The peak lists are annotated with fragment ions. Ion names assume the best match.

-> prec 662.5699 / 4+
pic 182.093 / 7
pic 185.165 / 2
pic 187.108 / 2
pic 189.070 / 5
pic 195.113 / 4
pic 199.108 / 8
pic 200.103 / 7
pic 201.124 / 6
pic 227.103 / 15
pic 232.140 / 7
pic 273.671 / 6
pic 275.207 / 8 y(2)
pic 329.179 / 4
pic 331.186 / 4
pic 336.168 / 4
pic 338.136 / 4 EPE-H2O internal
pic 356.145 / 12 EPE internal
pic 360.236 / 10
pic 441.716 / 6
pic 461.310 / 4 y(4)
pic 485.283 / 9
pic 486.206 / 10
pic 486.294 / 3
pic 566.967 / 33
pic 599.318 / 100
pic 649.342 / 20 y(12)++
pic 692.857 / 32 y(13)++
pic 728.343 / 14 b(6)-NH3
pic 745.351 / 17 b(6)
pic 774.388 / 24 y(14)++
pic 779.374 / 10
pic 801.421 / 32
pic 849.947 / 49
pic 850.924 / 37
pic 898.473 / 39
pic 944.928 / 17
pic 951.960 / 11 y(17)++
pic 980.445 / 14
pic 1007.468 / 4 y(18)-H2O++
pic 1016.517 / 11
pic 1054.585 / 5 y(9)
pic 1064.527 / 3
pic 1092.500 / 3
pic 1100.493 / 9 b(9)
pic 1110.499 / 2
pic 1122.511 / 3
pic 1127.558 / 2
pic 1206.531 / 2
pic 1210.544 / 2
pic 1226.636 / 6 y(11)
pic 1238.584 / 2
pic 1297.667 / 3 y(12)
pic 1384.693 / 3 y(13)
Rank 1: MKDLQEPEEYSAGDLDHDLSVKK [90%]
PTMs: none
Elemental formula: C113H179N29O42S
Precursor error: +0.8 ppm
Bond coverage: 8 of 22
Protein's organism: Mus musculus
Neutral mass: 2646.250 Da
Residues the ladder does not order: M1-E6, P7-E9, G13-D14, L15-L19, S20-V21

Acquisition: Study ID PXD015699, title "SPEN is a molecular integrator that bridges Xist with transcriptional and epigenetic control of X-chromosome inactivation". The biological material was derived from Mus musculus. Digestion was done with trypsin. Tandem mass spectra were obtained on Q Exactive HF-X by means of HCD fragmentation.